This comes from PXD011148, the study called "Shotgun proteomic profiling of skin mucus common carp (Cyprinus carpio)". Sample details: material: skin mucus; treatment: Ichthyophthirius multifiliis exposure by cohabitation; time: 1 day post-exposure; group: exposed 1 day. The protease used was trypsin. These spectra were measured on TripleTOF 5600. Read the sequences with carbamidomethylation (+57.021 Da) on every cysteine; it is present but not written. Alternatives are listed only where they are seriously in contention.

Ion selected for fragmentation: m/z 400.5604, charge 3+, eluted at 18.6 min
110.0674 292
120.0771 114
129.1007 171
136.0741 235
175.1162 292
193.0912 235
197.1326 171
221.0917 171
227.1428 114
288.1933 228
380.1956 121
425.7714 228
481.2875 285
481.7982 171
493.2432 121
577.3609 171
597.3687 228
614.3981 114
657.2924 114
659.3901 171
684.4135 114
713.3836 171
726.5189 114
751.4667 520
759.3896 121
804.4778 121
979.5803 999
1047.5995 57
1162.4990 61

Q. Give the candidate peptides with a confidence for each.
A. GYEVHGILRR, firm

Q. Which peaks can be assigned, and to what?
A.
136.0741 → Imm-Y
175.1162 → y1
221.0917 → b2
425.7714 → y7++
481.2875 → y8-H2O++
751.4667 → y6
979.5803 → y8

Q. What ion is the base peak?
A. That peak, m/z 979.5803, is y8: the last 8 residues (EVHGILRR), charge 1+.

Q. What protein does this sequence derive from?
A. GDP-mannose 4,6 dehydratase (A0A8C2GY84), residues 46 to 55; the same sequence is also encoded elsewhere (other genes: 14).